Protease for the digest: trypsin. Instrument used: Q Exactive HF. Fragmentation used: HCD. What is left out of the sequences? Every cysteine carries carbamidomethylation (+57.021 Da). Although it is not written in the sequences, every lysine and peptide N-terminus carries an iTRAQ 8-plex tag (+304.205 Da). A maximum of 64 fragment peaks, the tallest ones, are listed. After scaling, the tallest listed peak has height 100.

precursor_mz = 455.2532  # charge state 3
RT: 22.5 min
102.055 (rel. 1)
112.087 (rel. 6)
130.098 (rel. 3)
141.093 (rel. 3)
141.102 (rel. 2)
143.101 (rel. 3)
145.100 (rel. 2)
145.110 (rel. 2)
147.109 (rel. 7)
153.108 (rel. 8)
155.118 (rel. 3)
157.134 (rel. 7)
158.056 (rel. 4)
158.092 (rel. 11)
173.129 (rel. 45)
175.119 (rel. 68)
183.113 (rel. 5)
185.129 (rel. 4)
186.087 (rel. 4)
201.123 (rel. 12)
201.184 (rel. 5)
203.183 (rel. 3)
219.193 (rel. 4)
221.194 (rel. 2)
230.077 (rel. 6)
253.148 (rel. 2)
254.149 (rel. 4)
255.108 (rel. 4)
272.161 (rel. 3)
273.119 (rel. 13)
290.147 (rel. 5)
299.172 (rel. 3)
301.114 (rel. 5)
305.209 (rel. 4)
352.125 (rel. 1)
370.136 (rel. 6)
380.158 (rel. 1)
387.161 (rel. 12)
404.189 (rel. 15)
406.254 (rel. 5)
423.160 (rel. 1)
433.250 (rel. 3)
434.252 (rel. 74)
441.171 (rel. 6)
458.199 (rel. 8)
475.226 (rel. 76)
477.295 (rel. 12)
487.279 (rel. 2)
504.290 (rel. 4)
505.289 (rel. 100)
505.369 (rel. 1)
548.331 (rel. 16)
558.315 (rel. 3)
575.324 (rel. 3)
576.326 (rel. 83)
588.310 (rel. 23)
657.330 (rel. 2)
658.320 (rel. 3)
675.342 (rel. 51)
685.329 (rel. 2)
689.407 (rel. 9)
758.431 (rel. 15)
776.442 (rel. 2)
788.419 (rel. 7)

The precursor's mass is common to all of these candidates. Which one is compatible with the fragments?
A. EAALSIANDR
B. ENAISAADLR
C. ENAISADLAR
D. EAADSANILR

Option: A; peptide: EAALSIANDR. Matched b and y fragment ions: 12 for A, 2 for B, 2 for C and 5 for D.

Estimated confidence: secure, 99%
Peaks accounted for: immonium E (102.055); immonium R-NH3 (112.087); internal AL-CO (157.134); y1-NH3 (158.092); internal LS-CO (173.129); y1 (175.119); internal LS-H2O (183.113); internal AL (185.129); internal AN (186.087); internal LS (201.123); internal ND (230.077); internal ALS-H2O (254.149); internal ALS (272.161); y2-NH3 (273.119); y2 (290.147); internal IAN (299.172); internal AND (301.114); intact tag (305.209); y3-NH3 (387.161); y3 (404.189); a1 (406.254); b1 (434.252); y4-NH3 (458.199); y4 (475.226); a2 (477.295); b2-H2O (487.279); b2 (505.289); a3 (548.331); b3-H2O (558.315); b3 (576.326); y5 (588.310); y6-H2O (657.330); y6-NH3 (658.320); y6 (675.342); b4 (689.407); b5-H2O (758.431); b5 (776.442); y7 (788.419)